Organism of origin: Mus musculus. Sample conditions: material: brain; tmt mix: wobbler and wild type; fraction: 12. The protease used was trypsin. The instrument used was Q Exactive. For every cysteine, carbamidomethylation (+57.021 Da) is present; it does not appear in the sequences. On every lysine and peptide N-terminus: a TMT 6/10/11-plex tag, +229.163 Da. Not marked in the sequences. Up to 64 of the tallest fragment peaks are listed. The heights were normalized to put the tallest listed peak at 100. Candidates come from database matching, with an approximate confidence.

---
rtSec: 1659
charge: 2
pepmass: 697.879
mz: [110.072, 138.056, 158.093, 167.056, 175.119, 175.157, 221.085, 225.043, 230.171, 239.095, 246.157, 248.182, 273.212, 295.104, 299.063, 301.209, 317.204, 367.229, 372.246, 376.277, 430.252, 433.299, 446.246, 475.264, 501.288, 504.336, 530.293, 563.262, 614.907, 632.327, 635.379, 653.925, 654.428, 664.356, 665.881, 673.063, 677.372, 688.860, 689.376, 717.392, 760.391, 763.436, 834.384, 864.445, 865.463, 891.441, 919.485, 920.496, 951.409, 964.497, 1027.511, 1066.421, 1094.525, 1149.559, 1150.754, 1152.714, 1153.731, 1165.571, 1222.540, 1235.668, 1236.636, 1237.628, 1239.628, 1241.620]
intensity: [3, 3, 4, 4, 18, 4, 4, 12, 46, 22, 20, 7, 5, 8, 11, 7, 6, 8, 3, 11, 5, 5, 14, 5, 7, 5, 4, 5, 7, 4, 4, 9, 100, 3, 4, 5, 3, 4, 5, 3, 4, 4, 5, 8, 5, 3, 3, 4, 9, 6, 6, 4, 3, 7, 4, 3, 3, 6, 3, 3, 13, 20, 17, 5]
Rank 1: AEAMQMAGK
Conf.: high, 90%
Alternative assignments: n/a
Modifications: only the fixed ones; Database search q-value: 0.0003; Measured neutral mass: 1393.743 Da
Interpreted peaks:
mz,ion
376.277,y1
433.299,y2
504.336,y3
635.379,y4
763.436,y5
301.209,b1
430.252,b2
501.288,b3
632.327,b4
760.391,b5
273.212,a1
689.376,precursor-17(2+)
230.171,tag ion